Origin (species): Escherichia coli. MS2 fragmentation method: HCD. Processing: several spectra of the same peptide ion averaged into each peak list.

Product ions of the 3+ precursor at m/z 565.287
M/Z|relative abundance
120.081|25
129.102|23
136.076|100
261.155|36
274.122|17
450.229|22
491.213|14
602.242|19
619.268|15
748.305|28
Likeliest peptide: IC(cam)IVALYLEQDDGGK
Certainty: 90%
Chemical formula: C74H120N18O25S
Intensity explained: 84%
Bond coverage: 5 of 14
Source protein: CDP-diacylglycerol--serine O-phosphatidyltransferase PssA (pssA, P23830)
Species: Escherichia coli
Residues the ladder does not order: I1-C2, I3-L8, G13-K15
Ion assignments: y3 at 261.155, y5 at 491.213, y6 at 619.268, y7 at 748.305, b2 at 274.122, y1-H2O at 129.102, y6-NH3 at 602.242, Imm-Y at 136.076